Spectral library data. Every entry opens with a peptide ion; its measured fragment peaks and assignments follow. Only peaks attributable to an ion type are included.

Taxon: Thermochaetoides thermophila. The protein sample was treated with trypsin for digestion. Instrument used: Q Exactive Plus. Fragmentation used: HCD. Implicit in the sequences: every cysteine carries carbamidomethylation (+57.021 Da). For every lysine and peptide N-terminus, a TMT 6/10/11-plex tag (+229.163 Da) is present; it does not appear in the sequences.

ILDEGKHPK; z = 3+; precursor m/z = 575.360
110.0710,155 imm. H;
230.1697,758 tag ion;
343.2528,197 b1+;
376.2750,361 y1+;
473.3272,899 y2+;
512.8353,214 y5++;
557.8462,222 b6++;
569.3550,164 p-H2O+++;
571.3650,396 b3+;
577.3570,528 y6++;
626.3740,655 b7++;
626.8699,999 b7++ M+1;
634.8715,120 y7++;
691.4138,403 y8++
Reliability: 99%

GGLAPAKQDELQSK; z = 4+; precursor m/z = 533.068
230.1697,422 tag ion;
287.1793,84 y3-H2O++;
344.2123,78 b2+;
376.2747,476 y1+;
429.3016,97 a3+;
457.2963,430 b3+;
463.3067,870 y2+;
500.3392,96 a4+;
527.3438,438 b7++;
528.3339,897 b4+;
574.3382,206 y3-NH3+;
591.3670,730 y3+;
648.8867,469 b9++;
704.4510,145 y4+;
713.4078,999 b10++;
769.4404,124 int. PAKQD;
769.9500,156 b11++;
770.4488,192 b11++ M+1
Reliability: 99%

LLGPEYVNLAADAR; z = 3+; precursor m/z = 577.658
136.0753,557 imm. Y;
158.0921,19 y1-NH3+;
175.1186,65 y1+;
200.1389,49 int. NL-CO;
214.1182,42 int. VN;
227.1022,35 int. PE;
228.1340,31 int. NL;
229.1286,23 y2-NH3+;
230.1694,42 tag ion;
235.1436,35 int. YV-CO;
246.1553,484 y2+;
263.1387,17 int. YV;
315.2585,27 a1+;
343.2531,93 b1+;
344.1555,22 y3-NH3+;
361.1824,42 y3+;
432.2190,136 y4+;
456.3369,93 b2+;
503.2561,398 y5+;
513.3591,296 b3+;
616.3402,161 y6+;
711.4596,103 a5+;
713.3565,112 y7-NH3+;
730.3832,514 y7+;
739.4540,999 b5+;
812.4239,51 y8-NH3+;
829.4511,105 y8+;
874.5220,129 a6+;
884.5076,25 b6-H2O+;
902.5172,568 b6+;
975.4906,28 y9-NH3+;
992.5143,39 y9+;
1001.5847,78 b7+;
1115.6270,93 b8+
Reliability: 99%

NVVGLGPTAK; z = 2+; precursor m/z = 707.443
230.1696,999 tag ion;
344.2123,272 b1+;
376.2744,421 y1+;
415.2855,205 a2+;
443.2807,463 b2+;
447.3125,136 y2+;
542.3491,417 b3+;
599.3707,286 b4+;
645.4124,235 y4+;
684.4635,97 a5+;
698.4396,104 p-H2O++;
698.9269,148 p-NH3++;
702.4350,543 y5+;
712.4547,280 b5+;
769.4750,236 b6+;
815.5231,137 y6+;
872.5381,553 y7+;
971.6083,351 y8+;
1070.6733,120 y9+
Reliability: 99%

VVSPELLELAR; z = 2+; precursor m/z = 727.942
158.0920,93 y1-NH3+;
175.1186,498 y1+;
229.1287,110 y2-NH3+;
230.1695,907 tag ion;
301.2426,425 a1+;
329.2373,742 b1+;
359.2384,258 y3+;
428.3055,439 b2+;
515.3386,345 b3+;
713.4362,79 a5+;
714.4494,157 y6+;
718.9344,91 p-H2O++;
741.4326,472 b5+;
854.5167,479 b6+;
940.5444,448 y8+;
967.6041,193 b7+;
1027.5767,678 y9+;
1096.6417,372 b8+;
1126.6440,999 y10+;
1209.7260,132 b9+
Reliability: 99%